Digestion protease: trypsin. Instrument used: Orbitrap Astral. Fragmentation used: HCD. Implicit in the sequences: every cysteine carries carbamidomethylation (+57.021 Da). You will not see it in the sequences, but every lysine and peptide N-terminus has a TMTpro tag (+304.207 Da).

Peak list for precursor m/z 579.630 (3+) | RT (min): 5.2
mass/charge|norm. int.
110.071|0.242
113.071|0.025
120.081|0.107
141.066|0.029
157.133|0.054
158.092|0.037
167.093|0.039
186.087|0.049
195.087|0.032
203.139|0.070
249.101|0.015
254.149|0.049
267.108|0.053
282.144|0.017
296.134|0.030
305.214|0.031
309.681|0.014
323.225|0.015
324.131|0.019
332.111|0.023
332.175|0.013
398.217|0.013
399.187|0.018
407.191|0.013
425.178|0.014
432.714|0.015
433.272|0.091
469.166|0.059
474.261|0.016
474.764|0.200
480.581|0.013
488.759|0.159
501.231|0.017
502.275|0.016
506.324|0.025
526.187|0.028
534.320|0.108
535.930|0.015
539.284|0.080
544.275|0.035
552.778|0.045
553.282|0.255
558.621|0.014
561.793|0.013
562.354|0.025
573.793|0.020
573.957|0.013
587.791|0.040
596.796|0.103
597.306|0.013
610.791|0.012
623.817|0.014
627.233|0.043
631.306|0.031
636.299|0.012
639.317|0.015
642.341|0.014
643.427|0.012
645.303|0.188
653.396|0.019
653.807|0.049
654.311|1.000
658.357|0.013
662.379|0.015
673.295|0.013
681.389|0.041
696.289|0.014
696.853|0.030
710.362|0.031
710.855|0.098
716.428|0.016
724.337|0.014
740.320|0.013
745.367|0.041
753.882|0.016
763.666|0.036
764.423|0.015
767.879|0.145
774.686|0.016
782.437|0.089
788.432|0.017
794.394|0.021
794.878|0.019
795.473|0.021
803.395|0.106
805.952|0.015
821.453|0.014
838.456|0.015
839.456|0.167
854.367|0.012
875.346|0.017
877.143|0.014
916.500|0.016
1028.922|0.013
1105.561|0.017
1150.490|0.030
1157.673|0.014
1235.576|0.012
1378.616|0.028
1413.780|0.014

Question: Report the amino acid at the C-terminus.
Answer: The residue is leucine or isoleucine (L/I).

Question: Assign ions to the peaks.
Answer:
110.07 H immonium
120.08 F immonium
158.09 NA-CO internal
167.09 GH-CO internal
186.09 NA internal
195.09 GH internal
203.14 y2
267.11 HE internal
296.13 TGH internal
305.21 whole tag
324.13 GHE internal
332.11 ESD internal
407.19 TFTG internal
425.18 TGHE internal
433.27 b1
469.17 HESD internal
488.76 b6++
506.32 a2
534.32 b2
544.28 b7-H2O++
553.28 b7++
573.96 prec-NH3+++
587.79 b8-H2O++
596.80 b8++
645.30 b9-H2O++
653.40 a3
654.31 b9++
681.39 b3
710.86 b10++
764.42 b4-H2O
767.88 b11++
782.44 b4
794.39 b12-H2O++
794.88 b12-NH3++
803.40 b12++
821.45 b5-H2O
839.46 b5
1105.56 b7

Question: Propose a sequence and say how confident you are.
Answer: QTFTGHESDINAI (99%)

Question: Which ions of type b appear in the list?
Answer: b1, b2, b3, b4, b5, b6, b7, b8, b9, b10, b11 and b12.